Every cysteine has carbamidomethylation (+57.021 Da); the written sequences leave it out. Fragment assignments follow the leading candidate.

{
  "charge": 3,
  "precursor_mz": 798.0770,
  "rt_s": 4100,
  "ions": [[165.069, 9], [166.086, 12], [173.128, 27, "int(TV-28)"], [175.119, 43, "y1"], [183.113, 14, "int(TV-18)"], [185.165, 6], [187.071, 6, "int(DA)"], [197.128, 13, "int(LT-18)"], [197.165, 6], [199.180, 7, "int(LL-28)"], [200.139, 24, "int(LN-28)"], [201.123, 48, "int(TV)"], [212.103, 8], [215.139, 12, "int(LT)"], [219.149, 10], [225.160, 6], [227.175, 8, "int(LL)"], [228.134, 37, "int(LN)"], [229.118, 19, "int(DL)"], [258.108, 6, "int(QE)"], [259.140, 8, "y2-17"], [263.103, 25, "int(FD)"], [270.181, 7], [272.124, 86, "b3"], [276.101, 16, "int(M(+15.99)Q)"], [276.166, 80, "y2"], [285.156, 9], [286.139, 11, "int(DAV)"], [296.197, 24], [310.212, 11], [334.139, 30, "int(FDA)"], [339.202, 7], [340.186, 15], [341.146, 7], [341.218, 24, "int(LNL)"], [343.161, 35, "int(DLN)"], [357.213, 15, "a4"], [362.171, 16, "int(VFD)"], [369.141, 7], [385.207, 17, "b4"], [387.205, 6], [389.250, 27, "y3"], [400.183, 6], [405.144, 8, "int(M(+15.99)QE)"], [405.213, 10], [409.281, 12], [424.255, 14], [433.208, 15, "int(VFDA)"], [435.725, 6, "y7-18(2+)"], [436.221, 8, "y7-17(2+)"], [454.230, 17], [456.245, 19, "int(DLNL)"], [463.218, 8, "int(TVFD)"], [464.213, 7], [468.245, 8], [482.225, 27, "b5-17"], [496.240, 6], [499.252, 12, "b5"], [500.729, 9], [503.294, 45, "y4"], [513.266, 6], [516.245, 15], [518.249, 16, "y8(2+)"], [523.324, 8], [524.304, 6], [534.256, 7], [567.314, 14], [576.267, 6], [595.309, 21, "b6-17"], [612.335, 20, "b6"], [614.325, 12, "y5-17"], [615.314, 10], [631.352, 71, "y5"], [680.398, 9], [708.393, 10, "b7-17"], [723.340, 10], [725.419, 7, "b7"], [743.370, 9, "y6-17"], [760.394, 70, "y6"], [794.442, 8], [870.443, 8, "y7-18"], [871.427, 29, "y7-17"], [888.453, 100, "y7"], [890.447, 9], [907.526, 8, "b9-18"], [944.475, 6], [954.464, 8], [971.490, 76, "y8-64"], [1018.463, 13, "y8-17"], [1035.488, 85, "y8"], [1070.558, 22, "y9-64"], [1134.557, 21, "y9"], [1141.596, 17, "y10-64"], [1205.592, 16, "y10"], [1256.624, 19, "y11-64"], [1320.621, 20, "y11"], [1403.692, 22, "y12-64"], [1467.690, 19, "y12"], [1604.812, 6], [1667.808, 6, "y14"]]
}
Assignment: GVDLNLLTVFDAVM(+15.99)QEQNITR
Conf.: 0.99
PTMs: oxidation on M14
Precursor error: -0.5 ppm
Intensity explained: 80%
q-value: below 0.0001
Organism: Aliivibrio salmonicida
Neutral mass: 2391.209 Da
Order not shown by the fragments: G1-D3, T8-V9

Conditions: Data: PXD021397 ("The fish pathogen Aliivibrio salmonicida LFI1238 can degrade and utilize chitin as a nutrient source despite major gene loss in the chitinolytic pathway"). Species of origin: Aliivibrio salmonicida LFI1238. Sample conditions: strain: LFI1238; medium: minimal medium with 1% beta-chitin as sole carbon source; time: mid-exponential phase. Peptides were generated by digestion with trypsin. Mass spectrometer: Q Exactive. Fragmentation method: HCD.